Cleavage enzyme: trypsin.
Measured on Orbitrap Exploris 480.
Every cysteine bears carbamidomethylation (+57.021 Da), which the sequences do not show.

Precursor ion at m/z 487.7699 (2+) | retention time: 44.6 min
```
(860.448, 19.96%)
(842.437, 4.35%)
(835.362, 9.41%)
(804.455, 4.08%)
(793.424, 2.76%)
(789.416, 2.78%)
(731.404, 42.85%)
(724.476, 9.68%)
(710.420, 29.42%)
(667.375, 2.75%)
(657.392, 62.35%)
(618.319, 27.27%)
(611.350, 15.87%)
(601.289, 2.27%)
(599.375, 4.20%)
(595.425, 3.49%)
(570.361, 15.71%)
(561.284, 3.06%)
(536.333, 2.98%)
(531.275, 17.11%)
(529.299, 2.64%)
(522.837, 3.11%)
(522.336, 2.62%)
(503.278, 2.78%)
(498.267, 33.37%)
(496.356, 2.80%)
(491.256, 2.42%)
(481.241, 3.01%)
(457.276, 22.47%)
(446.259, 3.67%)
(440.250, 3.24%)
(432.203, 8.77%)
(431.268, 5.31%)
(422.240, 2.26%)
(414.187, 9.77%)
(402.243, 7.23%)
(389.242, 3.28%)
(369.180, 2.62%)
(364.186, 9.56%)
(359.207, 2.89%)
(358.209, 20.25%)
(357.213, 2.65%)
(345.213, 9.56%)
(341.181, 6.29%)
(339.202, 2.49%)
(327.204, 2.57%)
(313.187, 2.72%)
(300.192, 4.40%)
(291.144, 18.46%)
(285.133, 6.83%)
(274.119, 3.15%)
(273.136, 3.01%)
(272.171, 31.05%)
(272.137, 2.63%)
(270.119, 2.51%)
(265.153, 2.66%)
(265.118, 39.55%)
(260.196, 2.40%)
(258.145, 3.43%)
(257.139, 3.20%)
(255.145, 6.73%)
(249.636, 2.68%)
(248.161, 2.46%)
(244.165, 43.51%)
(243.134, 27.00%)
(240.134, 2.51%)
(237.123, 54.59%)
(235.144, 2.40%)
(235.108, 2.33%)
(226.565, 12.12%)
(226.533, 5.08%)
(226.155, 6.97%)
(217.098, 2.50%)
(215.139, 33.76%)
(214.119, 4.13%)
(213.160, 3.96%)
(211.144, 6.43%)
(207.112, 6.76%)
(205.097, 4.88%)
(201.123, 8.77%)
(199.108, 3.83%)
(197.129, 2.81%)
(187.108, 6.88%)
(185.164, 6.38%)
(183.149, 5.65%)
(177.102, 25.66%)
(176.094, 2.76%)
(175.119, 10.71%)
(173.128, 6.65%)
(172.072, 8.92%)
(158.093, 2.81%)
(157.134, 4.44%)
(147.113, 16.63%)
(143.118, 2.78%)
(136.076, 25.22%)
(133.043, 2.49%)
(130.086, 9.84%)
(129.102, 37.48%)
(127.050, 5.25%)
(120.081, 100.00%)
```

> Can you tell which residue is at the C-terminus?
R = arginine.

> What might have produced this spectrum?
TYVIPEPR, probability 98%

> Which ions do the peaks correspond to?
Y immonium 136.076; y1-17 158.093; y1 175.119; a2 237.123; y4^2+ 249.636; y2-17 255.145; b2 265.118; y2 272.171; b3 364.186; y4-17 481.241; y4 498.267; y5 611.350; y6 710.420